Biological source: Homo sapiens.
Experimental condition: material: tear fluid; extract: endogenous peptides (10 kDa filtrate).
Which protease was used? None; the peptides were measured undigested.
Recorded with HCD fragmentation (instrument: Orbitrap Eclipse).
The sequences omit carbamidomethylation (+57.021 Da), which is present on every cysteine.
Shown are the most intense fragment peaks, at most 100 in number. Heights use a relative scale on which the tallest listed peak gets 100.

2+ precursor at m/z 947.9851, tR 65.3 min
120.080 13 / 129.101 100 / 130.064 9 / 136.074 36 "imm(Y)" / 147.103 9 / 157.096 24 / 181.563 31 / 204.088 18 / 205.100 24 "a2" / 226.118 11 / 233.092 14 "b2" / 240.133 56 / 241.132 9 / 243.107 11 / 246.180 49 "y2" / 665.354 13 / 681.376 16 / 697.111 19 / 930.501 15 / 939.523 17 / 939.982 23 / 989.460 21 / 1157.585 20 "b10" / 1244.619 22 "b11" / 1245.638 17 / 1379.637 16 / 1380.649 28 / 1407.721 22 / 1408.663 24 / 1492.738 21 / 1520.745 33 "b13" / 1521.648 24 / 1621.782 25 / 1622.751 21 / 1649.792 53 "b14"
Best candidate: TMQNLNDRLASYLEKV
Probability correct: 90%
Alternative assignments: none close
Formula: C81H135N23O27S | Calculated monoisotopic mass: 1893.9618 Da | Backbone bonds with an ion: 5 of 15 | Residues the ladder does not order: T1-M2, Q3-A10, Y12-L13, K15-V16